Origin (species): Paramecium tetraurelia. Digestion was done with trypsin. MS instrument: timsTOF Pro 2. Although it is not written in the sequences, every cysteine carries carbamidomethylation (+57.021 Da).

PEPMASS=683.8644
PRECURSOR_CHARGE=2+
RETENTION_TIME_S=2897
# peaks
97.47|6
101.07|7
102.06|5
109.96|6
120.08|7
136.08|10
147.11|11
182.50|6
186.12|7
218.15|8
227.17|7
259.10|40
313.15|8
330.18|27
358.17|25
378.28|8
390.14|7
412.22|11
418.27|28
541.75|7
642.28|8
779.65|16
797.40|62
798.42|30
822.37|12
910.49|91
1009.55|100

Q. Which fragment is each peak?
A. 147.11 y1 +K, 218.15 y2 +A, 418.27 y4 +SI, 797.40 y7 +SEY, 910.49 y8 +L, 1009.55 y9 +V, 259.10 b3 +GSN, 358.17 b4 +V, 330.18 a4, 102.06 Imm-E, 136.08 Imm-Y

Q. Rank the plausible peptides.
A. {"GSNVVLSEYSIAK": "99%"}

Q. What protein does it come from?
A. Uncharacterized protein (GSPATT00025290001, A0EB89), residues 16 to 28; number of other genes with the same peptide: 1.